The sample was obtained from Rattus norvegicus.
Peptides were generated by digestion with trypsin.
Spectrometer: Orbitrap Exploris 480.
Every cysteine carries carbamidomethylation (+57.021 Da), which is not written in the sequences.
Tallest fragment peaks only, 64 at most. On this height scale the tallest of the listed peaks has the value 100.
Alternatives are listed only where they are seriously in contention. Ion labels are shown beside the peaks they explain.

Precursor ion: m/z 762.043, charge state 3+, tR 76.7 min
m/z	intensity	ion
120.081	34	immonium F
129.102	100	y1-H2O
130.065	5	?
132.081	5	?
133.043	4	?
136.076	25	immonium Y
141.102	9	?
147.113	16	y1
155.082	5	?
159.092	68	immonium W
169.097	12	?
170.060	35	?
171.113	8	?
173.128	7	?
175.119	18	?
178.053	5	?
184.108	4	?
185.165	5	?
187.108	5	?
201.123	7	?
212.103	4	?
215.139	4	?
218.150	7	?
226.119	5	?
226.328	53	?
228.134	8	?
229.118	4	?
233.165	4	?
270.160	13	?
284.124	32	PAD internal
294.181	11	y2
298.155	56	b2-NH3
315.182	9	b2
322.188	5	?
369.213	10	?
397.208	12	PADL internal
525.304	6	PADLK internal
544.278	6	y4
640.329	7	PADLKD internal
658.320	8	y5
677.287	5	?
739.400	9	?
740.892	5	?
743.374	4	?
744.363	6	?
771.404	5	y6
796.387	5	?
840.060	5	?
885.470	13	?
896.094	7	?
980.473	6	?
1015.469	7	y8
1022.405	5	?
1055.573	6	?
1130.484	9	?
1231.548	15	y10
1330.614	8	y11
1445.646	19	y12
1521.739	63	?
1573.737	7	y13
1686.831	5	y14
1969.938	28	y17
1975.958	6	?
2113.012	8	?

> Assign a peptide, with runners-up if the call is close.
WKPADLKDVTDEDLNSYFK, 0.99

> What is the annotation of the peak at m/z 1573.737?
m/z 1573.737 = y13; the last 13 residues (KDVTDEDLNSYFK), charge 1+.

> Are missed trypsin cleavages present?
Missed cleavages: 1; C-terminal to K7.

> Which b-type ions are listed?
b2.

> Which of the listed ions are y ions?
y1, y2, y4, y5, y6, y8, y10, y11, y12, y13, y14 and y17.